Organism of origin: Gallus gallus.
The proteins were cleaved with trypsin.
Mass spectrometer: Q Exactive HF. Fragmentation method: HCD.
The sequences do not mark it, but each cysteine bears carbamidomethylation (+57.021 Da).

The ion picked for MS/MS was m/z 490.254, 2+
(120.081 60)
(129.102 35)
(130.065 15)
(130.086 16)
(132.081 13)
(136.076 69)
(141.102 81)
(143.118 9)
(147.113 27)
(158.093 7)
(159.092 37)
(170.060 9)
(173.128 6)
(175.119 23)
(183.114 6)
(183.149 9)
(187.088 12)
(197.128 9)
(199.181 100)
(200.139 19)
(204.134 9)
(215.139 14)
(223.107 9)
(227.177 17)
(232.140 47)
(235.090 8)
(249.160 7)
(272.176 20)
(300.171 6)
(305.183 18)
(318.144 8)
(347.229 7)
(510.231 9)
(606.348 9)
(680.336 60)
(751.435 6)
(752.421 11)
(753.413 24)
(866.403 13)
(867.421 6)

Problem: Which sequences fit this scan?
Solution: IWGIYDGR
ID confidence: 0.99

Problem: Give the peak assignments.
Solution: imm Y at 136.08; y1-17 at 158.09; imm W at 159.09; y1 at 175.12; y2 at 232.14; a2 at 272.18; b2 at 300.17; y4 at 510.23; y6 at 680.34

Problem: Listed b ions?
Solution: b2.